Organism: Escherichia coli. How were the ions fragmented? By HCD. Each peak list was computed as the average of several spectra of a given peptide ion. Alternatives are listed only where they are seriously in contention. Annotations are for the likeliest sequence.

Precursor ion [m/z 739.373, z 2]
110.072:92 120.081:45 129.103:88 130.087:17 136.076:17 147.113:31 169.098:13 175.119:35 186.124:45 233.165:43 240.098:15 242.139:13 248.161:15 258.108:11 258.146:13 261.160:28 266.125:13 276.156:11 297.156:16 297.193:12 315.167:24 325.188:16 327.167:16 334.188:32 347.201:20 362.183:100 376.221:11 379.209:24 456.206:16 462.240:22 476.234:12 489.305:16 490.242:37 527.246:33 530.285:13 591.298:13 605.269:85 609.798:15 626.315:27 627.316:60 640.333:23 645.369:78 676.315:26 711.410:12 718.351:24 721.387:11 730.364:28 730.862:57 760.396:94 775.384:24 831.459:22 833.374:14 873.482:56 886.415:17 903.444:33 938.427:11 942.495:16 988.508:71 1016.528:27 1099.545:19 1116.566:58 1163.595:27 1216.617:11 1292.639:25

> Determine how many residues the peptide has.
The peptide is 13 residues long.

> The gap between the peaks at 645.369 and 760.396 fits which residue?
The step is 115.027; asparagine (N) with deamidation has residue mass 115.027 and matches it.

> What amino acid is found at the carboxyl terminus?
Arginine, R.

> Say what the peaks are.
110.072  immonium H
175.119  y1
266.125  internal-HQ
334.188  a3
347.201  y3
362.183  b3
379.209  internal-IHQ
462.240  a4
490.242  b4
605.269  b5
627.316  y11++
645.369  y6
718.351  b6
730.364  prec-H2O++
730.862  prec-NH3++
760.396  y7
833.374  b7
873.482  y8
988.508  y9
1099.545  y10-NH3
1116.566  y10

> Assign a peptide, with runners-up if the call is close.
E(-18.01)IHQDLN(+0.98)GQLTAR
P(correct): 0.98
Close rivals: none close

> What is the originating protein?
Phospho-2-dehydro-3-deoxyheptonate aldolase, Tyr-sensitive (aroF, P00888), residues 342 to 354.

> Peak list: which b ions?
b3, b4, b5, b6 and b7.

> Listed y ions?
y1, y3, y6, y7, y8, y9, y10 and y11.

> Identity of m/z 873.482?
m/z 873.482 = y8; the last 8 residues (LNGQLTAR), charge 1+.